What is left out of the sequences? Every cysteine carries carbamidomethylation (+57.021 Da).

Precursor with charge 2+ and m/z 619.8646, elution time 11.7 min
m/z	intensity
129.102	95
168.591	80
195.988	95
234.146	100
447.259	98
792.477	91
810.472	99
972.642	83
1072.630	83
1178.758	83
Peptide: KGKDHLIVNSK
Reliability: 0.90
Modifications: none
Elemental formula: C54H95N17O16
Monoisotopic mass: 1237.7143 Da
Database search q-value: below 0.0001
Protein's organism: Bacillus atrophaeus
Marked peaks:
129.102 → y1-18
234.146 → y2
447.259 → y4
792.477 → b7
810.472 → y7

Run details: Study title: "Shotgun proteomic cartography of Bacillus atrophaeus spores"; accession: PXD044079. Biological source: Bacillus atrophaeus ATCC 9372. Sample details: strain: ATCC 9372; material: spores; extract: SDS-PAGE single band, trypsin digest. Digest: trypsin. Run on Q Exactive HF.